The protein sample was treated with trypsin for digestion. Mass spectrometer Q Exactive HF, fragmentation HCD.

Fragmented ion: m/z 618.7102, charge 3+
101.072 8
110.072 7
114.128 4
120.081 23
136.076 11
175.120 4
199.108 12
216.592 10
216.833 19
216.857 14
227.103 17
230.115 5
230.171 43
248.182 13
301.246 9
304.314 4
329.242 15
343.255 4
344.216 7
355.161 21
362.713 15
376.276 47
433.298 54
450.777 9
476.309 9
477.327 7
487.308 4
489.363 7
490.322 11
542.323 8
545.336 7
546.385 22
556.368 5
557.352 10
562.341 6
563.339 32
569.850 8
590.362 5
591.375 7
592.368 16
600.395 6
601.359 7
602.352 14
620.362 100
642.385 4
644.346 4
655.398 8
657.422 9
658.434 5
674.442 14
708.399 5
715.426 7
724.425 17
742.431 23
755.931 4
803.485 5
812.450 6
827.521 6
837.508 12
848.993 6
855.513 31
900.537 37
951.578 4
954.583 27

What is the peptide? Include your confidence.
(tmt)-NPTISLVPEQIGK(tmt) [secure, 99%]

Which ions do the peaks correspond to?
101.07 → imm Q
230.17 → cleaved tag
344.22 → b1+
355.16 → PEQ internal
376.28 → y1+
433.30 → y2+
450.78 → y6++
546.39 → y3+
655.40 → b4+
657.42 → y4-NH3+
674.44 → y4+
724.43 → b5-H2O+
742.43 → b5+
803.49 → y5+
827.52 → a6+
837.51 → b6-H2O+
855.51 → b6+
900.54 → y6+
954.58 → b7+